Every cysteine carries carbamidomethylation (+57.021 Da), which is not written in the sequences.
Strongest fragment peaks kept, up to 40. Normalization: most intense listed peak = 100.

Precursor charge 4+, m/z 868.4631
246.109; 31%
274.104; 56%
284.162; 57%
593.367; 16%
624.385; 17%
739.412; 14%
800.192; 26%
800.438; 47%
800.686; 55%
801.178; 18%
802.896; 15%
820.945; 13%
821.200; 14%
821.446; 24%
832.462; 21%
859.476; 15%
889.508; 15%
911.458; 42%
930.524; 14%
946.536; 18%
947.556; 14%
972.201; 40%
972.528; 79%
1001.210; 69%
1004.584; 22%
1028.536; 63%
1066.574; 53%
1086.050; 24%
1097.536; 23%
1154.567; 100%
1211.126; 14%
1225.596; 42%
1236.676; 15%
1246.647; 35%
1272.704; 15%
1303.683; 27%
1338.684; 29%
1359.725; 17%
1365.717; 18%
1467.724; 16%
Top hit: DGTPVSPVLIALHDPIGIAHELAGWGDDIAGVHK (0.90)
Modified residues: none; Formula: C157H244N42O47; Matched intensity: 80%; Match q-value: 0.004; Protein: Toxin VasX N-terminal region domain-containing protein (GPY51_13070, A0A6L9JLS8); Peptide ends: one end was not made by the enzyme
Peak labels: y6 = 624.385, y7 = 739.412, y9 = 911.458, y10 = 1097.536, y11 = 1154.567, y12 = 1225.596, y13 = 1338.684, y14 = 1467.724, y15(2+) = 802.896, y20(2+) = 1028.536, y21(2+) = 1086.050, y23(2+) = 1211.126, y24(2+) = 1246.647, y26(2+) = 1359.725, y28(3+) = 972.201, y29(3+) = 1001.210, y31(3+) = 1066.574, y31(4+) = 800.192, b3 = 274.104, b18-H2O(2+) = 889.508, a3 = 246.109, int. PVS = 284.162, int. PVSPVL = 593.367, y31(4+) isotope = 800.438, y31(4+) 2nd isotope = 800.686, y28(3+) isotope = 972.528

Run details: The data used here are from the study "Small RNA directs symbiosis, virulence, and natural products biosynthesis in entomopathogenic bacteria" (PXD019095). Taxon: Photorhabdus laumondii. Digestion protease: trypsin. The instrument was Q Exactive.